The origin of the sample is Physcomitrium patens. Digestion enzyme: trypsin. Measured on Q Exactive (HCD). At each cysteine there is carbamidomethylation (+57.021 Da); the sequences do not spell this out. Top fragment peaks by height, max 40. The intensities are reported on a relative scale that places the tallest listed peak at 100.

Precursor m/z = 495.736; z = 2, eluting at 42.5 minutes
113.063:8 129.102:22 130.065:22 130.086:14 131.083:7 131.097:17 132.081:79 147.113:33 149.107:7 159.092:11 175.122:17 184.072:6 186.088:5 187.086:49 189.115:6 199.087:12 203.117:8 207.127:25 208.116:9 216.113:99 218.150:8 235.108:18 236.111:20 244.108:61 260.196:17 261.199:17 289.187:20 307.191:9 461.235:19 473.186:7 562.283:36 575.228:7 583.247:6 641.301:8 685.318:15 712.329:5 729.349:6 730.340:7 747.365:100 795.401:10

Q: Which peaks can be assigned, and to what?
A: 147.11 [y1 +K] | 218.15 [y2 +A] | 289.19 [y3 +A] | 461.24 [y5 +GD] | 562.28 [y6 +T] | 747.37 [y8 +GQ] | 244.11 [b2 +GW] | 129.10 [y1-H2O] | 130.09 [y1-NH3] | 729.35 [y8-H2O] | 730.34 [y8-NH3] | 216.11 [a2] | 186.09 [GQ internal] | 159.09 [imm(W)]

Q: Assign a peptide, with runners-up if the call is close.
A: GWGQTGDAAK
Probability correct: 99%

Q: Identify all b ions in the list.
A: b2.

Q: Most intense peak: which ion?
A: For m/z 747.365, the assignment is y8: the last 8 residues (GQTGDAAK), charge 1+.

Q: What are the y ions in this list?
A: y1, y2, y3, y5, y6 and y8.